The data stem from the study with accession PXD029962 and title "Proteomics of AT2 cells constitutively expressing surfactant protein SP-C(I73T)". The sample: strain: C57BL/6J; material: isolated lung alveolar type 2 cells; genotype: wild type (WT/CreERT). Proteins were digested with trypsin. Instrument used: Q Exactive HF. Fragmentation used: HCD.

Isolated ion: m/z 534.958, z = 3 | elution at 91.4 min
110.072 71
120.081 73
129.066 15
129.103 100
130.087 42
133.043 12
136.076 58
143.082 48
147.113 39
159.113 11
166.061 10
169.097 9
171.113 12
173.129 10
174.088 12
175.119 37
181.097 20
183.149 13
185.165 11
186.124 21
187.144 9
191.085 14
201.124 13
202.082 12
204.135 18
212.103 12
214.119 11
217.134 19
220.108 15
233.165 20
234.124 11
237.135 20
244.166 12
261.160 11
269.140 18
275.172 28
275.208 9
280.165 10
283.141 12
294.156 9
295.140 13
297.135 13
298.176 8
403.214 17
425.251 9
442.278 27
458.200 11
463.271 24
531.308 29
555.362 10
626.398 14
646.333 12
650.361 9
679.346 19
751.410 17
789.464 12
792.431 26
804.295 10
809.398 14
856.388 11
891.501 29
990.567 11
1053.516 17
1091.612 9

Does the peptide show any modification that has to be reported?
No modifications to list.

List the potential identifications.
NSVNPTVVLTDMGKK
How sure: confident, 99%
Next best: -

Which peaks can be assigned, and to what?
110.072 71 ?
120.081 73 ?
129.066 15 ?
129.103 100 y1-H2O
130.087 42 y1-NH3
133.043 12 ?
136.076 58 ?
143.082 48 ?
147.113 39 y1
159.113 11 ?
166.061 10 ?
169.097 9 ?
171.113 12 ?
173.129 10 ?
174.088 12 a2
175.119 37 ?
181.097 20 ?
183.149 13 ?
185.165 11 ?
186.124 21 ?
187.144 9 ?
191.085 14 ?
201.124 13 ?
202.082 12 b2
204.135 18 ?
212.103 12 ?
214.119 11 ?
217.134 19 ?
220.108 15 ?
233.165 20 ?
234.124 11 ?
237.135 20 ?
244.166 12 ?
261.160 11 ?
269.140 18 ?
275.172 28 ?
275.208 9 y2
280.165 10 ?
283.141 12 b3-H2O
294.156 9 ?
295.140 13 ?
297.135 13 ?
298.176 8 ?
403.214 17 ?
425.251 9 ?
442.278 27 ?
458.200 11 ?
463.271 24 y4
531.308 29 ?
555.362 10 ?
626.398 14 ?
646.333 12 ?
650.361 9 ?
679.346 19 y6
751.410 17 ?
789.464 12 ?
792.431 26 y7
804.295 10 ?
809.398 14 ?
856.388 11 ?
891.501 29 y8
990.567 11 y9
1053.516 17 ?
1091.612 9 y10

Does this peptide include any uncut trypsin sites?
Number missed: 1, directly after K14.